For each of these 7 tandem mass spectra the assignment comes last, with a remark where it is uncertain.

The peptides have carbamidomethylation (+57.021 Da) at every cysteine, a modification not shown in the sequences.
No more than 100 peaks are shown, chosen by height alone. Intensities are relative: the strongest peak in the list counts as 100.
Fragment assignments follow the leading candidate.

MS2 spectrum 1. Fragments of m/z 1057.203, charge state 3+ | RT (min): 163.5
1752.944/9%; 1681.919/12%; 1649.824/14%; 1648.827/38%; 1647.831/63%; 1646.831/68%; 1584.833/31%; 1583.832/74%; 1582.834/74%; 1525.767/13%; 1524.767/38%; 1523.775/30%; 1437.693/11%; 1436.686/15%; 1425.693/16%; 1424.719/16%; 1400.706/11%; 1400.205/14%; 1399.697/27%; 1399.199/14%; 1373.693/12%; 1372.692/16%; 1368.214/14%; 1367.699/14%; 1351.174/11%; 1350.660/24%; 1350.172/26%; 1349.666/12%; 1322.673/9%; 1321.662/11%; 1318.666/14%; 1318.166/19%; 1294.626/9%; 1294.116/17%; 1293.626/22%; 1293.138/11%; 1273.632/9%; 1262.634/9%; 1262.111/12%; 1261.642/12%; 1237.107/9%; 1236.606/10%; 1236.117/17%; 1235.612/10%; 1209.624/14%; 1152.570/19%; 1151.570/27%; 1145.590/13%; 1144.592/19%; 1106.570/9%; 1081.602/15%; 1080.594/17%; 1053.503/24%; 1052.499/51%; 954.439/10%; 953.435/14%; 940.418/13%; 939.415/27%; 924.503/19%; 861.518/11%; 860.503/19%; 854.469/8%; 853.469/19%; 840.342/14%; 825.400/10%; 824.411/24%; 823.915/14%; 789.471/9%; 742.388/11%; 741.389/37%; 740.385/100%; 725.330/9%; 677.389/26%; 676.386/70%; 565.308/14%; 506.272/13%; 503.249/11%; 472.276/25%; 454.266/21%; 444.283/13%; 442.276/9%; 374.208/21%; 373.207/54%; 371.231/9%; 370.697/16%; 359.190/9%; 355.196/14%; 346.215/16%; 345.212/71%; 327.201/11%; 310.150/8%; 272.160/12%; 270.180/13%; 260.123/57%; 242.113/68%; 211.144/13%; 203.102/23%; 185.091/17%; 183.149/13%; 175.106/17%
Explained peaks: 506.27: y4+; 740.39: y6+ +PH; 370.70: y6++; 853.47: y7+ +L; 924.50: y8+ +A; 1235.61: y23++; 1349.67: y25++ +LD; 1399.20: y26++ +V; 203.10: b2+ +TT; 260.12: b3+ +G; 373.21: b4+ +I; 472.28: b5+ +V; 1424.72: b28++; 442.28: y4-CH4SO+; 676.39: y6-CH4SO+; 789.47: y7-CH4SO+; 860.50: y8-CH4SO+; 185.09: b2-H2O+; 242.11: b3-H2O+; 355.20: b4-H2O+; 454.27: b5-H2O+; 175.11: a2+; 345.21: a4+; 444.28: a5+; 270.18: GIV internal; 272.16: TGI internal; 371.23: TGIV internal; 374.21: PIY internal; 503.25: PIYE internal; 346.22: a4+ isotope; 677.39: y6-CH4SO+ isotope; 741.39: y6+ isotope; 742.39: y6+ 2nd isotope; 854.47: y7+ isotope; 1236.12: y23++ isotope; 1350.17: y25++ isotope; 1399.70: y26++ isotope; 1400.21: y26++ 2nd isotope; 1400.71: y26++ 3rd isotope
Candidates, best first:
1. TTGIVLDSGDGVSHTVPIYEGFALPHAIM(ox)R, highly likely, 90%
Mods: oxidation on M29

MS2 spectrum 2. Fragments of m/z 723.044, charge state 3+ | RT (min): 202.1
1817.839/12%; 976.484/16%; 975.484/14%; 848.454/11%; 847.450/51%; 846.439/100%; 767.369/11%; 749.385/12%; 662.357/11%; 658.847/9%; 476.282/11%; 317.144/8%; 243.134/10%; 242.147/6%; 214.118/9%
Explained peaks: 476.28: y4+; 662.36: y5+ +W; 749.39: y6+ +S; 846.44: y7+ +P; 975.48: y8+ +E; 767.37: b7+; 242.15: LQ internal; 243.13: LE internal; 847.45: y7+ isotope; 848.45: y7+ 2nd isotope; 976.48: y8+ isotope
Candidates, best first:
1. ISFGQYALQALEPSWITSR, highly likely, 90%
Mods: none

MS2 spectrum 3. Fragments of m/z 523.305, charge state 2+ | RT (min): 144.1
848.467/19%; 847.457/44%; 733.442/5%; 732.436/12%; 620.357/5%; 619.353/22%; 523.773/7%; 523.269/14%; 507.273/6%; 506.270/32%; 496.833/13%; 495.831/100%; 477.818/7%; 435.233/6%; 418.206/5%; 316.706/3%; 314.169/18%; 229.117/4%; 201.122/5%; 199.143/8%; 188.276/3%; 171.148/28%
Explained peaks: 435.23: y3+ +PYR; 506.27: y4+ +A; 619.35: y5+ +L; 732.44: y6+ +L; 847.46: y7+ +D; 199.14: b2+ +VV; 314.17: b3+ +D; 418.21: y3-NH3+; 171.15: a2+; 201.12: DL-CO internal; 229.12: DL internal; 507.27: y4+ isotope; 620.36: y5+ isotope; 733.44: y6+ isotope; 848.47: y7+ isotope
Candidates, best first:
1. VVDLLAPYR, almost certain, 99%
Mods: none

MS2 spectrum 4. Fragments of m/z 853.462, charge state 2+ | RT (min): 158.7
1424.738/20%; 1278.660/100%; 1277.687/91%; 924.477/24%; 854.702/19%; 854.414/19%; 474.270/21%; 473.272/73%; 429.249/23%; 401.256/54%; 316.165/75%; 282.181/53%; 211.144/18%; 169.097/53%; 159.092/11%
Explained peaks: 473.27: y4+; 1424.74: y13+; 211.14: b2+ +LP; 282.18: b3+ +A; 429.25: b4+ +F; 401.26: a4+; 169.10: PA internal; 316.17: PAF internal
Candidates, best first:
1. LPAFPTTTIGSFPQTK, highly likely, 90%
Mods: none

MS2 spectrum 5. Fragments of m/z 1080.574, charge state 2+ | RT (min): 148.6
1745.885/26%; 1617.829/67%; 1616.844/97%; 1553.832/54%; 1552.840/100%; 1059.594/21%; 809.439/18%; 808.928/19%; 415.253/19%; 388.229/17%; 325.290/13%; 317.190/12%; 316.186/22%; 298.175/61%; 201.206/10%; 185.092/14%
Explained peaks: 388.23: y4+; 1059.59: y11+; 1616.84: y17+; 808.93: y17++; 1745.89: y18+ +E; 316.19: b3+ +TTL; 415.25: b4+ +V; 1552.84: y17-CH4SO+; 185.09: b2-H2O+; 298.18: b3-H2O+; 1553.83: y17-CH4SO+ isotope
Candidates, best first:
1. TTLVEPTSGNTGIALAM(ox)VAAAR, about even, 60%

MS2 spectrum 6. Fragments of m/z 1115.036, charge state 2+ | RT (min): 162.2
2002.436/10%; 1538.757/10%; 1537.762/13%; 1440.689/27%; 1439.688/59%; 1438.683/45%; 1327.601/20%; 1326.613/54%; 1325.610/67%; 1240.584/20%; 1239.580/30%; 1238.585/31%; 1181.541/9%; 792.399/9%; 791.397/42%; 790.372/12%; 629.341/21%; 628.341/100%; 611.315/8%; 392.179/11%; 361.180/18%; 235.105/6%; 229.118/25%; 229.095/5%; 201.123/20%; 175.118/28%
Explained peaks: 175.12: y1+ +R; 361.18: y3+ +AD; 628.34: y6+ +PGI; 791.40: y7+ +Y; 1181.54: y11+; 1238.59: y12+ +G; 1325.61: y13+ +S; 1438.68: y14+ +L; 1537.76: y15+ +V; 229.12: b2+ +DL; 392.18: b3+ +Y; 790.37: b7+; 611.32: y6-NH3+; 201.12: a2+; 235.11: YA internal; 629.34: y6+ isotope; 792.40: y7+ isotope; 1239.58: y12+ isotope; 1240.58: y12+ 2nd isotope; 1326.61: y13+ isotope; 1439.69: y14+ isotope; 1440.69: y14+ 2nd isotope; 1538.76: y15+ isotope
Candidates, best first:
1. DLYANNVLSGGTTMYPGIADR selected as M+1, highly likely, 90%
Mods: none

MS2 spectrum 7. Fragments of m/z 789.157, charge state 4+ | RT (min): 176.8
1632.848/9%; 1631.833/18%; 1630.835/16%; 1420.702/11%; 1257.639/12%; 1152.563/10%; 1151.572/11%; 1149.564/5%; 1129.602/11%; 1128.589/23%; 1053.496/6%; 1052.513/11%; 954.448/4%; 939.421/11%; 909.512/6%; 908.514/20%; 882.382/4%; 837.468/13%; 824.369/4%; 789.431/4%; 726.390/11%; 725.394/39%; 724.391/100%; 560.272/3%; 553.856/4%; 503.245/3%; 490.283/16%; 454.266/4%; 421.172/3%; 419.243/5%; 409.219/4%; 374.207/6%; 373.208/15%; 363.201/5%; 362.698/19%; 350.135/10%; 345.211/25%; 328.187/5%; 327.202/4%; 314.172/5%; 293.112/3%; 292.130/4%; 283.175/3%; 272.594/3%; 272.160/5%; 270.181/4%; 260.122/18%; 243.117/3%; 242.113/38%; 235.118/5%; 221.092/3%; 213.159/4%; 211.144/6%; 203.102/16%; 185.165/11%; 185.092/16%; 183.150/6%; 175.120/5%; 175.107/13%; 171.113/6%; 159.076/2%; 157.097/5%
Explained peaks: 175.12: y1+ +R; 419.24: y3+ +IM; 490.28: y4+ +A; 314.17: y5++ +H; 724.39: y6+ +P; 362.70: y6++; 837.47: y7+ +L; 908.51: y8+ +A; 203.10: b2+ +TT; 260.12: b3+ +G; 373.21: b4+ +I; 185.09: b2-H2O+; 242.11: b3-H2O+; 454.27: b5-H2O+; 175.11: a2+; 345.21: a4+; 157.10: GV internal; 159.08: TG internal; 171.11: GI internal; 183.15: PI-CO internal; 185.17: IV-CO internal; 211.14: PI internal; 213.16: IV internal; 235.12: PH internal; 270.18: GIV internal; 272.16: TGI internal; 293.11: YE internal; 328.19: VLD internal; 350.14: YEG internal; 374.21: PIY internal; 560.27: PIYEG internal; 243.12: b3-H2O+ isotope; 363.20: y6++ isotope; 725.39: y6+ isotope; 909.51: y8+ isotope
Candidates, best first:
1. TTGIVLDSGDGVSHTVPIYEGFALPHAIMR, highly likely, 90%
Mods: none

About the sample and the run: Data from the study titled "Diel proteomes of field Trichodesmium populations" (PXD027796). Digestion was done with trypsin. Source instrument: Q Exactive HF.